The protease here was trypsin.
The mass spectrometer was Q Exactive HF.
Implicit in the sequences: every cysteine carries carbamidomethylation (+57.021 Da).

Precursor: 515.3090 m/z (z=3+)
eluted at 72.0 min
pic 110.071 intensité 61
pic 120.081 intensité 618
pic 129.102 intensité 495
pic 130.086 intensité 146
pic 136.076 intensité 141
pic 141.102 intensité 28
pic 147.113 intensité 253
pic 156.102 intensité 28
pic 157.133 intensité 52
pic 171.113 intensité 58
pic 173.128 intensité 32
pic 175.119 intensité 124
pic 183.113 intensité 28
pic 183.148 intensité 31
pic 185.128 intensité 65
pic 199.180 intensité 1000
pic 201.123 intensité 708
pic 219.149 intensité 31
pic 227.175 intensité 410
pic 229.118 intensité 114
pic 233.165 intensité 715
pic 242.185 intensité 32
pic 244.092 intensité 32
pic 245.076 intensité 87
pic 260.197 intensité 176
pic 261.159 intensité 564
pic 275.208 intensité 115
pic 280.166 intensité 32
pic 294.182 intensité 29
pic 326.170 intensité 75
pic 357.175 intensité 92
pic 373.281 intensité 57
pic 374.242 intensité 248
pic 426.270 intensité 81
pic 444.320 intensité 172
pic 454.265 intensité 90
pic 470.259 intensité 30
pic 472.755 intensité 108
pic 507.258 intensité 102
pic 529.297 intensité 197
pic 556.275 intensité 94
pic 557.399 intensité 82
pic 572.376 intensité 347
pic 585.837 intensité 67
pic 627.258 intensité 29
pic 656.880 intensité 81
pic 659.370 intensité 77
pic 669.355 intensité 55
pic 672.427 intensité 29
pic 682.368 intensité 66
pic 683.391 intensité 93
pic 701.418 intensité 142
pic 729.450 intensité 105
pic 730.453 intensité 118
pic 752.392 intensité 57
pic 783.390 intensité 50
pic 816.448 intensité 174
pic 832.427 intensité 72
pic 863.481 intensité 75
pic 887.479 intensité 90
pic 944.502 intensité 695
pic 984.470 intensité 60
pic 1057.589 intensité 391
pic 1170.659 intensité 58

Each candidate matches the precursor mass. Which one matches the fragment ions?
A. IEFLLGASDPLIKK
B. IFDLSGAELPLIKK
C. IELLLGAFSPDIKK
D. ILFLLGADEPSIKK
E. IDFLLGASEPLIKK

Candidate D, ILFLLGADEPSIKK. b and y ions matched to peaks: 2 for A, 3 for B, 2 for C, 15 for D and 4 for E.

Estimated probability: 0.99
Labelled peaks: 120.081 (imm. F), 129.102 (y1-H2O), 130.086 (y1-NH3), 147.113 (y1), 171.113 (int. LG), 173.128 (int. SI-CO), 183.113 (int. SI-H2O), 199.180 (a2), 201.123 (int. SI), 227.175 (b2), 233.165 (int. LF-CO), 242.185 (int. IK), 244.092 (int. GAD), 245.076 (int. DE), 261.159 (int. LF), 275.208 (y2), 357.175 (int. LGAD), 374.242 (b3), 426.270 (int. PSIK), 472.755 (y9++), 529.297 (y10++), 572.376 (y5), 585.837 (y11++), 659.370 (y12++), 701.418 (y6), 816.448 (y7), 887.479 (y8), 944.502 (y9), 1057.589 (y10), 1170.659 (y11)
Likely interfering peptide: DIKPLDEGDIALLK (3+), giving 229.118 (b2), 260.197 (y2), 373.281 (y3), 444.320 (y4), 454.265 (b4), 557.399 (y5), 672.427 (y6), 729.450 (y7)